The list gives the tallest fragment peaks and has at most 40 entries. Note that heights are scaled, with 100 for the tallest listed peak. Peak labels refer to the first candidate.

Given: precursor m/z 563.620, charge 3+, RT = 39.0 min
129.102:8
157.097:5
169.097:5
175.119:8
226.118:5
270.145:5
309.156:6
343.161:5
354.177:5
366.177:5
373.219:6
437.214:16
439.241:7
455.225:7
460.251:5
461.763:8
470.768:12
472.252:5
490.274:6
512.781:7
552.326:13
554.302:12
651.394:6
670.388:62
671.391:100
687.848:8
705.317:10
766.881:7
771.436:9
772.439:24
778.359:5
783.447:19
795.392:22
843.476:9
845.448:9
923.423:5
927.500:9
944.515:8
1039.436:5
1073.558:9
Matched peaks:
y1	175.119
y6	845.448
y7	944.515
y8	1073.558
y11++	687.848
y13++	766.881
y14++	795.392
b2	157.097
a2	129.102
ID: VGGTSDVEVNEK[+56.0262]KDR
Probability correct: 50%
Alternatives: VGGTSDVEVNEKK[+56.0262]DR [35%]
Protein: 60 kDa heat shock protein, mitochondrial (HSPD1, P10809)
Organism: Homo sapiens

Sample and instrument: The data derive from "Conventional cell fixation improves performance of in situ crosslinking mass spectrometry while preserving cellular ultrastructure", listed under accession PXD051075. Organisms in this study: Escherichia coli and Homo sapiens. Conditions of this sample: strain: A549; material: cells; treatment: 4% formaldehyde fixation; dose: 1 mM labeling reagent; time: 30 min labeling; medium: Ham's F-12K with 10% FBS. Peptides were generated by digestion with trypsin. Precursors were fragmented using HCD; instrument: Orbitrap Eclipse.